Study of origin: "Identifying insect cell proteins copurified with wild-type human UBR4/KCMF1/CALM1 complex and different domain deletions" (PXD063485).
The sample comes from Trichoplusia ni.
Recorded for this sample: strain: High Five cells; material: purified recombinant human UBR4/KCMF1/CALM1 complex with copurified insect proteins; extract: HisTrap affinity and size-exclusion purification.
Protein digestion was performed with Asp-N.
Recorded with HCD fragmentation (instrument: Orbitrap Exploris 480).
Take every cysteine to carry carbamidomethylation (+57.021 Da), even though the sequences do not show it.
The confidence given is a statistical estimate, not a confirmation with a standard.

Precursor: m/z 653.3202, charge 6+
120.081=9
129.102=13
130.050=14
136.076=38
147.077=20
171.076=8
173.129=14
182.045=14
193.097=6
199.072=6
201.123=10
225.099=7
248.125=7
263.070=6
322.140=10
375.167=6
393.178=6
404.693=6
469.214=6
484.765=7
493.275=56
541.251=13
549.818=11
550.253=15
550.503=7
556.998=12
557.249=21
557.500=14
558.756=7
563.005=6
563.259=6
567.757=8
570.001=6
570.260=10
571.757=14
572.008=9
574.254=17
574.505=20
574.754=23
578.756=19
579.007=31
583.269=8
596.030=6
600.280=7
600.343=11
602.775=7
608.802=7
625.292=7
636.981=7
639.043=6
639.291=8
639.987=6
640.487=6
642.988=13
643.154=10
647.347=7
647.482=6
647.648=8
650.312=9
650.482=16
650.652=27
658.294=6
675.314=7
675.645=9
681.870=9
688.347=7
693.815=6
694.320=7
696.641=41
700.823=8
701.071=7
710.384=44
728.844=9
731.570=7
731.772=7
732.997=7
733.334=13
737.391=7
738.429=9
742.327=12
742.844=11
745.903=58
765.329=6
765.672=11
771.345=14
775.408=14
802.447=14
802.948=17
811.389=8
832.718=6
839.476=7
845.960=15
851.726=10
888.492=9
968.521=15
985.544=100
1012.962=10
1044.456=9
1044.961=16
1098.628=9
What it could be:
- DM(ox)FRKNEEVYGVHSTYDHSLAGYTLPLQRKDTQ: 99%
Chemical formula: C171H260N48O56S
Intensity explained: 62%
Cleavages seen: 22 of 32
Protein match: Ataxin-2-like protein (LOC113495904, A0A7E5VQT9)
Precursor neutral mass: 3913.878 Da
Order not shown by the fragments: D1-M2, F3-N6, E8-V9, Y10-V12, T15-Y16, R29-D31
Marked peaks: immonium F at 120.081; y1-NH3+ at 130.050; immonium Y at 136.076; y1+ at 147.077; int(SL-CO) at 173.129; b2-CH4SO+ at 199.072; int(SL) at 201.123; int(HS) at 225.099; y2+ at 248.125; b2+ at 263.070; int(GYT) at 322.140; int(AGYT) at 393.178; b6++ at 404.693; b7++ at 469.214; y8-NH3++ at 484.765; y8++ at 493.275; b13+++ at 541.251; y9++ at 549.818; b14+++ at 570.260; b9-NH3++ at 574.754; b9++ at 583.269; y10++ at 600.343; y5+ at 647.347; precursor-H2O^6 at 650.312; precursor-NH3^6 at 650.482; precursor-NH3^6 13C at 650.652; b16+++ at 658.294; y11++ at 681.870; b17+++ at 696.641; y12++ at 710.384; y13-NH3++ at 737.391; int(PLQRKD) at 738.429; b18+++ at 742.327; b12++ at 742.844; y13++ at 745.903; b19+++ at 771.345; y6+ at 775.408; y14++ at 802.447; y14++ 13C at 802.948; b21+++ at 832.718; y15++ at 845.960; b22+++ at 851.726; y7+ at 888.492; y8-NH3+ at 968.521; y8+ at 985.544; b17++ at 1044.456; b17++ 13C at 1044.961; y9+ at 1098.628